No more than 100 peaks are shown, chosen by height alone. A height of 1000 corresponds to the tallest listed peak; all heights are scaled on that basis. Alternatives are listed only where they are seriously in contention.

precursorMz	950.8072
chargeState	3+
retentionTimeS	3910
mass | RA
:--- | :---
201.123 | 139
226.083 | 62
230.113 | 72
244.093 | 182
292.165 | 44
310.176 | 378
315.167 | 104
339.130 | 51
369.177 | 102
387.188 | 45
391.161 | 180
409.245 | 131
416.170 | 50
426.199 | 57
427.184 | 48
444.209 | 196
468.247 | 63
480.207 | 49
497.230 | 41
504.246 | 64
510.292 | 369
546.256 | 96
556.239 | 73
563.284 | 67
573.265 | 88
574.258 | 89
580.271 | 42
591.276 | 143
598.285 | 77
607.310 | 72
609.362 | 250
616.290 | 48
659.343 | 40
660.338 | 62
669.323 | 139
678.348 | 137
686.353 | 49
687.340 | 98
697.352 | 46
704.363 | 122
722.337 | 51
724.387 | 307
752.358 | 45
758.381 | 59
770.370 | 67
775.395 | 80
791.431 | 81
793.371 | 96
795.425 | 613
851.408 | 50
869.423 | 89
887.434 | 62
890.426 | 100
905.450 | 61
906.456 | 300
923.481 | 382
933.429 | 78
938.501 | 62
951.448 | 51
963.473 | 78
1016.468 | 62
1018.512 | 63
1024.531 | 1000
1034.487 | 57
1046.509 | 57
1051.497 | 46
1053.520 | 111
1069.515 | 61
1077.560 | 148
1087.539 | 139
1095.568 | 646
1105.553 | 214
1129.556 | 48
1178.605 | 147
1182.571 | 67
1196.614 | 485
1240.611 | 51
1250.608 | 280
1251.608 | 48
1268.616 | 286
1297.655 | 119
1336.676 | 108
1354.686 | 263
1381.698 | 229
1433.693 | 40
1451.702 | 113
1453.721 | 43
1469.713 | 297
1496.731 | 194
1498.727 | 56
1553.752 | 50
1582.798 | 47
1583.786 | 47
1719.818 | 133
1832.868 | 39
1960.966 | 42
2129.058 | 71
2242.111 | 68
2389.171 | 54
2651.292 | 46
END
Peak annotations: y9 1024.531, y10 1095.568, y7 795.425, y11 1196.614, y8 923.481, y2 310.176, y4 510.292, y6 724.387, y8-NH3 906.456, y14 1469.713, b11 1268.616, b11-H2O 1250.608, y13 1354.686, y5 609.362, b12 1381.698, b10 1105.553, b4 444.209, b13 1496.731, internal NE 244.093, internal NEF 391.161, y10-H2O 1077.560, y11-H2O 1178.605, b5 591.276, b2 201.123, b10-H2O 1087.539, y3 409.245, b6 704.363, y12 1297.655, y14-H2O 1451.702, y13-H2O 1336.676, b3 315.167, b8 890.426, b6-NH3 687.340, b16-H2O²⁺ 869.423, b5-H2O 573.265, b7 775.395, internal TQ 230.113, y20-H2O 2129.058, y21-H2O 2242.111, a5 563.284, internal LNEF 504.246, b9 1018.512, internal NE-H2O 226.083, b4-H2O 426.199, b14 1553.752, b6-H2O 686.353, b11-H2O iso1 1251.608, b4-NH3 427.184, y15 1582.798, internal IDGT 387.188, y2-H2O 292.165
Best match: SLNEFLADKSYIDGTTATQADVTVYK
ID confidence: confident
Modifications: none
Precursor mass error: +0.9 ppm
Bonds covered: 23 of 25
Species: Candida albicans
Precursor neutral mass: 2849.400 Da

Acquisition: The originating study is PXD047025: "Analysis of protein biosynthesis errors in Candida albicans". The sample originates from Candida albicans. Conditions of this sample: strain: T0; genotype: wild type; material: cells; medium: YPD; time: exponential phase (OD 1.0-1.5). The digesting enzyme was trypsin. Measured on Q Exactive.